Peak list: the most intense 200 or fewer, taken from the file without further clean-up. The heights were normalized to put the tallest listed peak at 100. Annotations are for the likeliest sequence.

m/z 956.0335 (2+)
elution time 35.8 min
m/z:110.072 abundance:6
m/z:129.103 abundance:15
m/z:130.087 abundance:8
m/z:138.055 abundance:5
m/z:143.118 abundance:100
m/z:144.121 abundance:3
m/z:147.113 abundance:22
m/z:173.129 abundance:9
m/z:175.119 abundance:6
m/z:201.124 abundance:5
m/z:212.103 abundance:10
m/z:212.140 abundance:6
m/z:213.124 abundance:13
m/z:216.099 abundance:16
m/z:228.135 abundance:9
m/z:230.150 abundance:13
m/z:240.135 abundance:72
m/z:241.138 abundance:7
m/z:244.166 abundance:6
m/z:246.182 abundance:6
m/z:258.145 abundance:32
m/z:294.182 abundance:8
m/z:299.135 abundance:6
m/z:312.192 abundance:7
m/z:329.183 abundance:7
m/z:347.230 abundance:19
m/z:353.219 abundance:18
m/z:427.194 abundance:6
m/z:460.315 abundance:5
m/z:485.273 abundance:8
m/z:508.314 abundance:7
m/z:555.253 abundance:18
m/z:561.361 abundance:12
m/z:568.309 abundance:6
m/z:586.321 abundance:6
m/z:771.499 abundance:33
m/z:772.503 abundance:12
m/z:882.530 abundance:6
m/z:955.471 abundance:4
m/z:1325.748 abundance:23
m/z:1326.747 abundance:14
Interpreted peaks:
y1 +K	147.113
y2 +V	246.182
y3 +T	347.230
y4 +I	460.315
y5 +T	561.361
y7 +PL	771.499
y12	1325.748
b2 +[Carbamidomethyl]-LS	258.145
b4 +IN	485.273
b5 +T	586.321
y1-H2O	129.103
y1-NH3	130.087
y8-NH3	882.530
b2-H2O	240.135
b3-H2O	353.219
b5-H2O	568.309
a1	143.118
a2	230.150
internal SI-CO	173.129
internal SI	201.124
internal PN	212.103
internal NT	216.099
internal IN	228.135
internal PLT-H2O	294.182
internal PNS	299.135
internal PLT	312.192
internal INT	329.183
internal NTPN	427.194
internal PNSQQ	555.253
a1 isotope	144.121
b2-H2O isotope	241.138
y7 isotope	772.503
y12 isotope	1326.747
What it could be: {"[Carbamidomethyl]-LSINTPNSQQPLTITVK": "moderate"}
Measured neutral mass: 1910.052 Da

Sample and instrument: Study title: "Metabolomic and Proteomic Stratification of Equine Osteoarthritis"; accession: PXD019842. The sample was taken from Equus caballus. Experimental condition: material: synovial fluid; extract: native (no depletion). The peptides result from digestion with trypsin. The spectra were recorded on Q Exactive.